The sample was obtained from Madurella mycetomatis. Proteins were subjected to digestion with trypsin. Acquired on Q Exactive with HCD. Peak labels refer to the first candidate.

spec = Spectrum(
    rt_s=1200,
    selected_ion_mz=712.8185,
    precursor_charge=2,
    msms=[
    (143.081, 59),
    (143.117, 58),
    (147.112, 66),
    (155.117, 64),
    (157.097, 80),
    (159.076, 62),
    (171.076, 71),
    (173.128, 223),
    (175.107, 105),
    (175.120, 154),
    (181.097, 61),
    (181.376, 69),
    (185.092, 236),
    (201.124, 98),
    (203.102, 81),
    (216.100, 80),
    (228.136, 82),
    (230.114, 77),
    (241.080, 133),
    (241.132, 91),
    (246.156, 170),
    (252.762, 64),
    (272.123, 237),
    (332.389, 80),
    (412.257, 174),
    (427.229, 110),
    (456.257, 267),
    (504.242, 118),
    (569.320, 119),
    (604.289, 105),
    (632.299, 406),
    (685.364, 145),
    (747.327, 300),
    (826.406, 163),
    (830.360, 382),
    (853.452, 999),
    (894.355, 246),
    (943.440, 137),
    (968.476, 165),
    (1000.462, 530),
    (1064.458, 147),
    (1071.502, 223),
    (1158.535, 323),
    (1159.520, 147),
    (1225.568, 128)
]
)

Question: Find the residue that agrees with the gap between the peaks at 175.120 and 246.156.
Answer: The observed gap, 71.036, agrees with the residue mass of alanine (A), 71.037.

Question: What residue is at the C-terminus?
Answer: Arginine, symbol R.

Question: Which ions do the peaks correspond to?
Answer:
175.12 y1
246.16 y2
504.24 y4
632.30 y5
747.33 y6
894.36 y7
1064.46 y9
203.10 b2
830.36 y7-CH4SO
1000.46 y9-CH4SO
1071.50 y10-CH4SO
1158.54 y11-CH4SO
185.09 b2-H2O
272.12 b3-H2O
175.11 a2
216.10 int. SAG

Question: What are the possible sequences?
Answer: TTSAGIM(ox)DQEEAR
Match probability: 99%

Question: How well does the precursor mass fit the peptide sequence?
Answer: The expected m/z is 712.8197, making the error -1.7 ppm.

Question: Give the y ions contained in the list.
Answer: y1, y2, y4, y5, y6, y7 and y9.

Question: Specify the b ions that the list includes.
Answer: b2.